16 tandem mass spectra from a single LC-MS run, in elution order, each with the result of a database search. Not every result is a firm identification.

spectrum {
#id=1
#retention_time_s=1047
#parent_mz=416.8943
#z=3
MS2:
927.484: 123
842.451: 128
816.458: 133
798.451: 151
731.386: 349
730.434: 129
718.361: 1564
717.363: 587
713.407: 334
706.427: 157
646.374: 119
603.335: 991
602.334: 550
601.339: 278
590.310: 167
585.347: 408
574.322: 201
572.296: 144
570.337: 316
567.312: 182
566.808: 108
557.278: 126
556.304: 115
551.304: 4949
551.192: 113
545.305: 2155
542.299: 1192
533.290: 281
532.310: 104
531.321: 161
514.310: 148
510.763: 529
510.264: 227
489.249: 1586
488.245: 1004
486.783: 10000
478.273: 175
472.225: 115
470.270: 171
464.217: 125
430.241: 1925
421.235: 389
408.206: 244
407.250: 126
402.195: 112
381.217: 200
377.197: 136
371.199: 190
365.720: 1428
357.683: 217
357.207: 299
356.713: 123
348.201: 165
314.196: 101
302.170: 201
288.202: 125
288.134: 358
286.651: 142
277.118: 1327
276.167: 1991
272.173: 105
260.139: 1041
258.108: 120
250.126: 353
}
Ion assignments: 730.434 = y6 | 365.720 = y6++ | 430.241 = y7++ | 486.783 = y8++ | 551.304 = y9++ | 277.118 = b2 | 314.196 = y2-NH3 | 514.310 = y4-NH3 | 585.347 = y5-NH3 | 713.407 = y6-NH3 | 356.713 = y6-H2O++ | 357.207 = y6-NH3++ | 842.451 = y7-NH3 | 421.235 = y7-H2O++ | 478.273 = y8-NH3++ | 542.299 = y9-H2O++ | 258.108 = EQ internal
Likeliest peptide: FELEQATVRR (very likely)

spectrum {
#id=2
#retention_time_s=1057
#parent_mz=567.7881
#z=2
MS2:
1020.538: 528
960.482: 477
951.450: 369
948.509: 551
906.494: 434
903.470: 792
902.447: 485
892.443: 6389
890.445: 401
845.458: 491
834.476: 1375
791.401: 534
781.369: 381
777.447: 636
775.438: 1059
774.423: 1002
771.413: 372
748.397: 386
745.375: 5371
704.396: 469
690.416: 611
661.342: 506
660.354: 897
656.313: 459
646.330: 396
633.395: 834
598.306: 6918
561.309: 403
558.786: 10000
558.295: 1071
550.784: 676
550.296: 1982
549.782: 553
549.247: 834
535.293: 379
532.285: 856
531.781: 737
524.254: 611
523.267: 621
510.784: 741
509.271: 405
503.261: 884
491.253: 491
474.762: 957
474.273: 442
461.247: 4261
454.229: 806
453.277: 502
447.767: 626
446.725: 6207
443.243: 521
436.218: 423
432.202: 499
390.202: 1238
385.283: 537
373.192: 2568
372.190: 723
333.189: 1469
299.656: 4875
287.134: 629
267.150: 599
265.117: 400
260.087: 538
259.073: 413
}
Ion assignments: 333.189 = y3 | 461.247 = y4 | 598.306 = y5 | 299.656 = y5++ | 745.375 = y6 | 373.192 = y6++ | 892.443 = y7 | 446.725 = y7++ | 503.261 = y8++ | 390.202 = b3 | 372.190 = b3-H2O | 656.313 = b5-H2O | 558.786 = precursor-H2O++ | 287.134 = QSA internal | 432.202 = FFH internal
Likeliest peptide: EIFFHQSAR (near certain)

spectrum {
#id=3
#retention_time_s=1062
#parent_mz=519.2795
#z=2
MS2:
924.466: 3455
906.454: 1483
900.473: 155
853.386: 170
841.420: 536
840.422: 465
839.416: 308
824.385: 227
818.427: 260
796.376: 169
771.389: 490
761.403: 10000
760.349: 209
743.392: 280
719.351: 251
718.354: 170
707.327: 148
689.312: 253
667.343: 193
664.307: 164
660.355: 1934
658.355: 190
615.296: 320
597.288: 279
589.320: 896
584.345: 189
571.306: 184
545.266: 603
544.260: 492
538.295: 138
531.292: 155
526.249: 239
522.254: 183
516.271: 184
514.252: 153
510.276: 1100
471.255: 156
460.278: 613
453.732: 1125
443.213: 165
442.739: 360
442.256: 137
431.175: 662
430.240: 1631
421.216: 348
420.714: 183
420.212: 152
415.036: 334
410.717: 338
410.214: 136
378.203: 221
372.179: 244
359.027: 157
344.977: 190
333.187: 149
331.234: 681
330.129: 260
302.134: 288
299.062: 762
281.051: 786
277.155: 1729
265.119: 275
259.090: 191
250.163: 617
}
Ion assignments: 331.234 = y3 | 460.278 = y4 | 589.320 = y5 | 660.355 = y6 | 761.403 = y7 | 924.466 = y8 | 277.155 = b2 | 378.203 = b3 | 707.327 = b6 | 571.306 = y5-H2O | 743.392 = y7-H2O | 906.454 = y8-H2O | 453.732 = y8-H2O++ | 689.312 = b6-H2O | 510.276 = precursor-H2O++ | 259.090 = EE internal | 265.119 = YT internal | 302.134 = TAE internal | 330.129 = AEE internal | 372.179 = EEL internal | 431.175 = TAEE internal | 443.213 = AEEL internal
Likeliest peptide: IYTAEELAK (near certain)
Probable co-eluting peptide: GKDVALTTNIDPSAR, 3+, precursor 519.95. Ions: 333.187 = y3 | 430.240 = y4 | 471.255 = b5 | 545.266 = y5 | 658.355 = y6 | 900.473 = b9

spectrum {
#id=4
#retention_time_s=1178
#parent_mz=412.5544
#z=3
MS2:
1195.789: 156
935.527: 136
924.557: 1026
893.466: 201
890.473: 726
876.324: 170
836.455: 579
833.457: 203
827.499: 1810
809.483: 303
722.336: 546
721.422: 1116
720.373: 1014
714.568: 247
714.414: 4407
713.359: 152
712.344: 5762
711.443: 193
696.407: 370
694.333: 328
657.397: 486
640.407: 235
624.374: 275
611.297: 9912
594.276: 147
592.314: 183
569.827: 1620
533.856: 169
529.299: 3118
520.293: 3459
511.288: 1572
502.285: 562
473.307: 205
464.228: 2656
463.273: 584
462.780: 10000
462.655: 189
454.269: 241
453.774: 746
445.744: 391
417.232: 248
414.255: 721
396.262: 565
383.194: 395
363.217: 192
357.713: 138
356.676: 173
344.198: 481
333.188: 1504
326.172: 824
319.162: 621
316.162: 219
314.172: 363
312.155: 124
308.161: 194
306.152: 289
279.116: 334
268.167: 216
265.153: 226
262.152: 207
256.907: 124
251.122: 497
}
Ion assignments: 463.273 = y4 | 592.314 = y5 | 720.373 = y7 | 833.457 = y8 | 417.232 = y8++ | 890.473 = y9 | 445.744 = y9++ | 502.285 = y10++
Likeliest peptide: TMIGLGAEMGKK (very likely)
Probable co-eluting peptide: VVDPLGKPLDGK, 3+, precursor 413.24. Ions: 314.172 = b3 | 319.162 = y3 | 529.299 = y5 | 657.397 = y6 | 714.414 = y7 | 827.499 = y8 | 924.557 = y9

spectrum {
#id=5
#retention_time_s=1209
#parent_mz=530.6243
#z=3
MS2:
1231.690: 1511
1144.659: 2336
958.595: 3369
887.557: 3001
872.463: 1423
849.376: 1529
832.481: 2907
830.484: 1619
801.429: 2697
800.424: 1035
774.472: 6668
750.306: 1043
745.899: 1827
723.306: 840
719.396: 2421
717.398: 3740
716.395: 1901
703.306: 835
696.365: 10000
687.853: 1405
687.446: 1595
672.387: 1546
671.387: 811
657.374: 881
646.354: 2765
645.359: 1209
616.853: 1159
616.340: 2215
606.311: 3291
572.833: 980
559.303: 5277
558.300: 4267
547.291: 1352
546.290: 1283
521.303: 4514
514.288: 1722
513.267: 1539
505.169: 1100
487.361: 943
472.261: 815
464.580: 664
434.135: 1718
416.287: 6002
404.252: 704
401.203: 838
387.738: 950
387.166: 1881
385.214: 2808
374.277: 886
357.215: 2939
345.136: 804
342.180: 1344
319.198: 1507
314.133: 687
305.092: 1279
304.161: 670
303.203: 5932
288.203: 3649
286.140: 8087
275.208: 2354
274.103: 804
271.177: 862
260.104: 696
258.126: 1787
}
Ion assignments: 275.208 = y2 | 374.277 = y3 | 487.361 = y4 | 687.446 = y6 | 774.472 = y7 | 387.738 = y7++ | 887.557 = y8 | 958.595 = y9 | 1144.659 = y11 | 572.833 = y11++ | 1231.690 = y12 | 696.365 = y13++ | 464.580 = y13+++ | 745.899 = y14++ | 703.306 = b7 | 687.853 = y13-NH3++ | 274.103 = SGE internal | 305.092 = C(cam)SG internal | 401.203 = EALS internal | 434.135 = C(cam)SGE internal
Likeliest peptide: VVC(cam)SGEALSAELVKK (near certain)
Probable co-eluting peptide: WAELPTGGAR, 2+, precursor 529.27. Ions: 258.126 = b2 | 387.166 = b3 | 558.300 = y6 | 671.387 = y7 | 800.424 = y8

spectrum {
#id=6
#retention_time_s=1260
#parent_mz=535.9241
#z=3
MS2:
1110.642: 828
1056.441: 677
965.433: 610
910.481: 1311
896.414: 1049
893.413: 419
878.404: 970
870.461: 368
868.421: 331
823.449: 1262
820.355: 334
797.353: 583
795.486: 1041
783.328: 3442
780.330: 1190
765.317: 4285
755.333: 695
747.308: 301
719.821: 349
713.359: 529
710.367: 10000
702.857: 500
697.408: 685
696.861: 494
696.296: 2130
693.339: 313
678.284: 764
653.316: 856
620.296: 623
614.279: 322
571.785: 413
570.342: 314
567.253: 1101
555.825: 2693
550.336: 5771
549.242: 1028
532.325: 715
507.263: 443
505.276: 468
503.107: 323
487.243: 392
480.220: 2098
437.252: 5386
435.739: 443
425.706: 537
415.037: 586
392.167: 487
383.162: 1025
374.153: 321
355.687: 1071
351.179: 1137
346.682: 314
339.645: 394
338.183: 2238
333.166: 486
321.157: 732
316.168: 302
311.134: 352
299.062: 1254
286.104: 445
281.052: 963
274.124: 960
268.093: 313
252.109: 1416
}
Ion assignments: 505.276 = y4 | 620.296 = y5 | 780.330 = y6 | 893.413 = y7 | 614.279 = b6 | 713.359 = b7 | 311.134 = b3-H2O
Likeliest peptide: EAQVDAVLC(cam)DTTQR (very likely)

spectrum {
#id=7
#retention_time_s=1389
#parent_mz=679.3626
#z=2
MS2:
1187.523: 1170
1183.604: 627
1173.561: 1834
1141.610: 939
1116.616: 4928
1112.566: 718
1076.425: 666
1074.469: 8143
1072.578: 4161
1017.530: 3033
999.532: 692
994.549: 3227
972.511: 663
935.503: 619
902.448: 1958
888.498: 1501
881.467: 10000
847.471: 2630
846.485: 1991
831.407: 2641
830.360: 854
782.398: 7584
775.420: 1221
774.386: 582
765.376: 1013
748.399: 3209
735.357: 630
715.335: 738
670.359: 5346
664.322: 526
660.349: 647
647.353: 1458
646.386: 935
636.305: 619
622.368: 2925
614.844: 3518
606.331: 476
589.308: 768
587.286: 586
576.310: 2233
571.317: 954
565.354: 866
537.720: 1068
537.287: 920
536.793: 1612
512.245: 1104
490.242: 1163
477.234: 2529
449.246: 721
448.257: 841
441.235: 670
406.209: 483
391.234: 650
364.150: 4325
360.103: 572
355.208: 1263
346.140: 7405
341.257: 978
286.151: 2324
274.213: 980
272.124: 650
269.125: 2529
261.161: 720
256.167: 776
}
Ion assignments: 846.485 = y8 | 1072.578 = y10 | 536.793 = y10++ | 614.844 = y11++ | 286.151 = b2 | 512.245 = b4 | 935.503 = b9 | 1183.604 = b11 | 406.209 = y3-NH3 | 576.310 = y5-NH3 | 606.331 = y11-NH3++ | 269.125 = b2-NH3 | 355.208 = a3 | 670.359 = precursor-H2O++
Likeliest peptide: ERPEGPVGLFTR (near certain)
Probable co-eluting peptide: LKVELEGETIVK, 2+, precursor 679.40. Ions: 341.257 = b3 | 775.420 = y7 | 888.498 = y8 | 999.532 = b9 | 1116.616 = y10

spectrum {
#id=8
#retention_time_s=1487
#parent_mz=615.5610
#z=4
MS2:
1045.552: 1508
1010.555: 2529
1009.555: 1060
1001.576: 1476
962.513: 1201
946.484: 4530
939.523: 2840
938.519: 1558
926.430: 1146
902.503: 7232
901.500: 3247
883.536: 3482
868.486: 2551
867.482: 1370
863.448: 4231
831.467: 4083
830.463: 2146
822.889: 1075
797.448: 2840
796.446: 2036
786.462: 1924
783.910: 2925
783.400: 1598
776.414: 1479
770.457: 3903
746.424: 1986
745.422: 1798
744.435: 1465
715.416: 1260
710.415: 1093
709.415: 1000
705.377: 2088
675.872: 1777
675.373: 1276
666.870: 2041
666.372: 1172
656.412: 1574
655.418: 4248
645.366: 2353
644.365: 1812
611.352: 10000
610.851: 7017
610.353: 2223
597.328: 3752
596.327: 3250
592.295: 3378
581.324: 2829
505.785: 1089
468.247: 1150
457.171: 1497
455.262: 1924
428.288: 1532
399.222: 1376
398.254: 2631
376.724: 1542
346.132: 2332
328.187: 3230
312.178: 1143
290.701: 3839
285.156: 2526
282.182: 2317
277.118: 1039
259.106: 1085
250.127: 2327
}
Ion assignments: 468.247 = y4 | 581.324 = y5 | 926.430 = y17++ | 398.254 = b3 | 1009.555 = b9
Likeliest peptide: IRQPIESANDIHNAFDGITYGK (toss-up)
Probable co-eluting peptide: EFSEEPLAAASLGQVHR, 3+, precursor 614.31. Ions: 277.118 = b2 | 312.178 = y2 | 596.327 = y5 | 709.415 = y6 | 796.446 = y7 | 867.482 = y8 | 938.519 = y9

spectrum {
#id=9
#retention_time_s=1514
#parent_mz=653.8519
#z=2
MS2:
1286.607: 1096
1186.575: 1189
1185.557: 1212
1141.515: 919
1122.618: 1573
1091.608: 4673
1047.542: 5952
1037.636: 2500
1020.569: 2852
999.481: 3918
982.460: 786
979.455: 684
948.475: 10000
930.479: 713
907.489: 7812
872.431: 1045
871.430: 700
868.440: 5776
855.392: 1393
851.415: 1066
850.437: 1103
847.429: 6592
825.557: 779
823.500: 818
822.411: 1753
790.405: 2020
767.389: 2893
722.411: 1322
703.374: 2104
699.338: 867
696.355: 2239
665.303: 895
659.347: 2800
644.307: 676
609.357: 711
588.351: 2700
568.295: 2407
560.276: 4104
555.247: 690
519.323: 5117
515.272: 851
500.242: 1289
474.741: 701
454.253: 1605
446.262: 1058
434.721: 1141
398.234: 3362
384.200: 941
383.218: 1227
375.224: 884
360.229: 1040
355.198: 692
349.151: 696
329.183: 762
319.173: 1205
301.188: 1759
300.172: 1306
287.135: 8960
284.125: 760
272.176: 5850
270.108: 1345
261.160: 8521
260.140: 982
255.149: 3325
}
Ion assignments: 375.224 = y3 | 446.262 = y4 | 722.411 = y6 | 907.489 = y8 | 454.253 = y8++ | 1020.569 = y9 | 1091.608 = y10 | 287.135 = b3 | 270.108 = b3-NH3 | 349.151 = GQY internal
Likeliest peptide: SQAIGQYLAEVK (near certain)
Probable co-eluting peptide: WLEDEKAPEVQTWMTAQNAHAR, 4+, precursor 653.56. Ions: 300.172 = b2 | 383.218 = y3 | 568.295 = y5 | 696.355 = y6 | 767.389 = y7 | 868.440 = y8 | 999.481 = y9 | 1185.557 = y10 | 1286.607 = y11

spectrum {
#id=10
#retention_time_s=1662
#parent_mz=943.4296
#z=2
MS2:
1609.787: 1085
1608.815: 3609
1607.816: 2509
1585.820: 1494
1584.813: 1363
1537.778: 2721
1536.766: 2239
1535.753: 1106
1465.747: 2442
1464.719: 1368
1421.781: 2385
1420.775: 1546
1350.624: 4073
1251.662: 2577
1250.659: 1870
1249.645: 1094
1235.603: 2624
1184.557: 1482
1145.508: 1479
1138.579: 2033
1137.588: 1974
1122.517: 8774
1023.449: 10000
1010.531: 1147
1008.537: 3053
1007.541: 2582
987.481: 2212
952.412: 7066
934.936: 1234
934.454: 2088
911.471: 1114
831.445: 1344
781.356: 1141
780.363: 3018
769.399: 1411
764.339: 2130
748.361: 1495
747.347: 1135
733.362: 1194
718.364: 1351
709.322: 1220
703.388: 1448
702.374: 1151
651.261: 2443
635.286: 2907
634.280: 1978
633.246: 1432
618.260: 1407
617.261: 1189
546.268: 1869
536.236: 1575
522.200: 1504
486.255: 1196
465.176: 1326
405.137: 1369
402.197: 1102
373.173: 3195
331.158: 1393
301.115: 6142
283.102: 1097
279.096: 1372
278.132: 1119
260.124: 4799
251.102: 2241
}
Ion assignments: 546.268 = y5 | 709.322 = y6 | 780.363 = y7 | 952.412 = y9 | 1023.449 = y10 | 1122.517 = y11 | 1235.603 = y12 | 1350.624 = y13 | 279.096 = b2 | 536.236 = b5 | 651.261 = b6 | 764.339 = b7 | 934.454 = b9 | 405.137 = b4-H2O | 633.246 = b6-H2O | 251.102 = a2 | 373.173 = SGLD internal
Likeliest peptide: DYSGLDIVAGDAYGNAER (near certain)

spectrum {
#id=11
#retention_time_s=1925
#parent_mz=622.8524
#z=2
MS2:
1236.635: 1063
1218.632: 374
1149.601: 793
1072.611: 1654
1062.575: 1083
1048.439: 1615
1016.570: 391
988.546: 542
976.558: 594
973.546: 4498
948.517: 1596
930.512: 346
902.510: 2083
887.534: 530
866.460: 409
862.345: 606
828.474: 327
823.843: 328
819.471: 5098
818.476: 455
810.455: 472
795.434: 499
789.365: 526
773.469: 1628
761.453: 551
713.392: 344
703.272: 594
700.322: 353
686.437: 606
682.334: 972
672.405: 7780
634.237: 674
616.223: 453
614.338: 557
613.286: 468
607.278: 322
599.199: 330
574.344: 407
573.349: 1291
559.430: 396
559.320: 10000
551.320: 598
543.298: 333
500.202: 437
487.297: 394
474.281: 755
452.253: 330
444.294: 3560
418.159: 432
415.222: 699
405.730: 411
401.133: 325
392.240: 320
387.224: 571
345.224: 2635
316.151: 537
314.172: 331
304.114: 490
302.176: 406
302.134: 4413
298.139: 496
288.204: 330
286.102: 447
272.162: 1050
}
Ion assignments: 288.204 = y2 | 474.281 = y3 | 573.349 = y4 | 686.437 = y5 | 773.469 = y6 | 902.510 = y7 | 973.546 = y8 | 1072.611 = y9 | 272.162 = b3 | 614.338 = precursor-NH3++
Likeliest peptide: TAVAESLVWLR (near certain)
Probable co-eluting peptide: SVDISESSNEFLDVVAR, 3+, precursor 622.97. Ions: 302.134 = b3 | 345.224 = y3 | 415.222 = b4 | 444.294 = y4 | 559.320 = y5 | 672.405 = y6 | 819.471 = y7 | 948.517 = y8 | 1048.439 = b10

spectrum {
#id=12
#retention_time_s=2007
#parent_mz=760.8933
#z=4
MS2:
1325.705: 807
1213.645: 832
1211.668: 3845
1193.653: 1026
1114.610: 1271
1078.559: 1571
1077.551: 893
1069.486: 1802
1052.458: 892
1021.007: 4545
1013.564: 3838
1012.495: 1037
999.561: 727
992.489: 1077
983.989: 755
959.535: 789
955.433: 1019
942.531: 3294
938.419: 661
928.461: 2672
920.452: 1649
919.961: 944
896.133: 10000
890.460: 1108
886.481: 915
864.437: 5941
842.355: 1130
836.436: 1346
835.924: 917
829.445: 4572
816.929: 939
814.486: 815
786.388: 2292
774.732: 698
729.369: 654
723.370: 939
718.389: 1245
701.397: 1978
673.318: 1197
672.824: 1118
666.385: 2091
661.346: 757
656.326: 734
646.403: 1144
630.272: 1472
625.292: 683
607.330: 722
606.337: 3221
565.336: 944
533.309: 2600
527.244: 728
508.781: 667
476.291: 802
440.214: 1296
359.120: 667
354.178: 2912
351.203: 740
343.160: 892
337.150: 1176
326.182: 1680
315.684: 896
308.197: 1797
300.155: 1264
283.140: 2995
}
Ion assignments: 565.336 = y5 | 666.385 = y6 | 829.445 = y7 | 942.531 = y8 | 1013.564 = y9 | 1114.610 = y10 | 1211.668 = y11 | 606.337 = y11++ | 1325.705 = y12 | 1193.653 = y11-H2O | 816.929 = y15-H2O++ | 300.155 = ALD internal | 343.160 = DIN internal | 359.120 = DEN internal | 440.214 = PDIN internal
Likeliest peptide: TLAAFEKALDENSPDINPTALYTYAAIK (very likely)

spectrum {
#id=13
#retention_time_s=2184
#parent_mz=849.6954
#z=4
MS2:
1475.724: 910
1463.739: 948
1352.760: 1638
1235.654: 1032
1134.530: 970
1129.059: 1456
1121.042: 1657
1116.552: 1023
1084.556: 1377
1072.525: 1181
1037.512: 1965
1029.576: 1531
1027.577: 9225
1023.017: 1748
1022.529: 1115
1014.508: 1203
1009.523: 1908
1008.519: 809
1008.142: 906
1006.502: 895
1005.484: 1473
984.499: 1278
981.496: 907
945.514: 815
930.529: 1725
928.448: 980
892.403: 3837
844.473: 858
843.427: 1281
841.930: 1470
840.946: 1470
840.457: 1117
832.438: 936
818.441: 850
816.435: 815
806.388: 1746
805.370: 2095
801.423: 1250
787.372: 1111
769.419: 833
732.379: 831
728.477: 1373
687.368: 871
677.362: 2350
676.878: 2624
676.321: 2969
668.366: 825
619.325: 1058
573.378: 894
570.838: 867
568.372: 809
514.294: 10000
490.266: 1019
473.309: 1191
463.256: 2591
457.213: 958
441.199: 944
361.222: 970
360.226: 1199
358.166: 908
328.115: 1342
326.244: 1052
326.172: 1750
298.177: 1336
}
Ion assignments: 360.226 = y4 | 473.309 = y5 | 728.477 = y8 | 930.529 = y10 | 1027.577 = y11 | 514.294 = y11++ | 570.838 = y12++ | 1352.760 = y14 | 676.878 = y14++ | 326.244 = b3 | 1022.529 = b19++ | 668.366 = y14-NH3++ | 843.427 = b8-H2O | 298.177 = LPS internal | 326.172 = LDP internal | 328.115 = DPD internal | 441.199 = LDPD internal
Likeliest peptide: LLVDEGSFVEDAKLANNLDPDLPSDGVVIGVGK (very likely)

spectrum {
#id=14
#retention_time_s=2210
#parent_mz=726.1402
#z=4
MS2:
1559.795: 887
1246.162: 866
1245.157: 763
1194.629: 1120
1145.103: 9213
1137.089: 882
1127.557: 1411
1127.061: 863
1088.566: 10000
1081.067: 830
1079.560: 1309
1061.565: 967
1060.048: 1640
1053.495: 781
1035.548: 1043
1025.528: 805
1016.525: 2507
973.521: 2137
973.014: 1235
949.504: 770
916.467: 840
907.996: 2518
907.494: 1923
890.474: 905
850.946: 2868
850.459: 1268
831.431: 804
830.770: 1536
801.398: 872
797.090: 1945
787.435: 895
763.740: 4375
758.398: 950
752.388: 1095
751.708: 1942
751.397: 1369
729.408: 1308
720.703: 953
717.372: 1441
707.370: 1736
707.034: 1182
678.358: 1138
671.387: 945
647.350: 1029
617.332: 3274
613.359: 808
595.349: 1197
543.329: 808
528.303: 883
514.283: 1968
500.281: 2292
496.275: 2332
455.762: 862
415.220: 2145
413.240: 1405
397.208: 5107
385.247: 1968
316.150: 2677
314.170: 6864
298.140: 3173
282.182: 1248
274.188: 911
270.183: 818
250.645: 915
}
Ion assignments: 617.332 = y5 | 729.408 = y12++ | 850.946 = y14++ | 907.494 = y15++ | 973.014 = y16++ | 1016.525 = y17++ | 1060.048 = y18++ | 707.034 = y18+++ | 1145.103 = y20++ | 763.740 = y20+++ | 1194.629 = y21++ | 1245.157 = y22++ | 314.170 = b3 | 413.240 = b4 | 514.283 = b5 | 613.359 = b6 | 1088.566 = b11 | 528.303 = y9-H2O++ | 1079.560 = y19-H2O++ | 496.275 = b5-H2O | 595.349 = b6-H2O | 385.247 = a4 | 270.183 = VLG internal | 298.140 = DVT-H2O internal | 316.150 = DVT internal | 415.220 = VDVT internal | 707.370 = y18+++ iso1 | 907.996 = y15++ iso1 | 973.521 = y16++ iso1
Likeliest peptide: VVDVTVLGSSMLQDIRDTQVKPLMEK (very likely)

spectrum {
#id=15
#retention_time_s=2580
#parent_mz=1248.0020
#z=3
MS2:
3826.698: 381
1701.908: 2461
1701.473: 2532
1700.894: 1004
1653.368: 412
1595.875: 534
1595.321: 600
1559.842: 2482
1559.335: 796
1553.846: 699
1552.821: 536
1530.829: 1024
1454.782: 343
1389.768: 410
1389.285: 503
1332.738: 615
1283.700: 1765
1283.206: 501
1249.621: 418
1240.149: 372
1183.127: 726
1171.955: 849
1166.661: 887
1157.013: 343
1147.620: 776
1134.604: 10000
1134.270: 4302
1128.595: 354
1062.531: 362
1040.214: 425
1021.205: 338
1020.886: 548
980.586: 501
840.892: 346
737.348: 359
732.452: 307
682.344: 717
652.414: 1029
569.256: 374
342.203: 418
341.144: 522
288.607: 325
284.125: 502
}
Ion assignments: 652.414 = y6 | 980.586 = y9 | 1166.661 = y11 | 1552.821 = y15 | 1147.620 = y22++ | 1183.127 = y23++ | 1283.206 = y25++ | 1332.738 = y26++ | 1389.285 = y27++ | 1530.829 = y30++ | 1559.335 = y31++ | 1700.894 = y34++ | 1134.270 = y34+++ | 1171.955 = y35+++ | 342.203 = b3 | 682.344 = b7 | 284.125 = PDA internal | 341.144 = PDAG internal | 1134.604 = y34+++ iso1 | 1559.842 = y31++ iso1
Likeliest peptide: VEIPDAGPGEIVSIAGIEEISIGDTIADAEKPVALPR (very likely)

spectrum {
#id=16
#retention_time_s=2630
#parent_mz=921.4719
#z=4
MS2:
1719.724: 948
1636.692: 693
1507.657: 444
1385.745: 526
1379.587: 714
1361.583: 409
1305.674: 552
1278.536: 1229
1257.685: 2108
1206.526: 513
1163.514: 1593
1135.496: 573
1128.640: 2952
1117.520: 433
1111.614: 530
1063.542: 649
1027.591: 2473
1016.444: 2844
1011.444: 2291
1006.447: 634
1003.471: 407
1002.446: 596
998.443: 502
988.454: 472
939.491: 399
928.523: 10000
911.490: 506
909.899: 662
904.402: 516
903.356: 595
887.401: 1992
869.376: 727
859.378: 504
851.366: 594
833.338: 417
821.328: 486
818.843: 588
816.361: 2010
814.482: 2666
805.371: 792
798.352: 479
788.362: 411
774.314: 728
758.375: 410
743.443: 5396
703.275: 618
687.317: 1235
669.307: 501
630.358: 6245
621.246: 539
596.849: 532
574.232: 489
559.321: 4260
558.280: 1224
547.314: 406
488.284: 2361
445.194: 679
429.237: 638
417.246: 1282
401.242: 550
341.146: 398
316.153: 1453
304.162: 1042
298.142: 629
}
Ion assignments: 304.162 = y2 | 417.246 = y3 | 488.284 = y4 | 559.321 = y5 | 630.358 = y6 | 743.443 = y7 | 814.482 = y8 | 928.523 = y9 | 1027.591 = y10 | 1128.640 = y11 | 1257.685 = y12 | 1385.745 = y13 | 911.490 = y9-NH3 | 1111.614 = y11-NH3 | 298.142 = LSD-H2O internal | 316.153 = LSD internal | 429.237 = LSDL internal | 445.194 = SDLE internal
Likeliest peptide: IALTHNLRLSDLEEEAEFDTQETVNALAAAIER (very likely)

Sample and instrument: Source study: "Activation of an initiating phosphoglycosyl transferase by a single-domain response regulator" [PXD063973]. In terms of species, the sample is from Myxococcus xanthus DK 1622. Conditions of this sample: strain: DK1622 background; material: cells. Digestion was done with trypsin. Data were collected with HCD fragmentation on Orbitrap Exploris 480.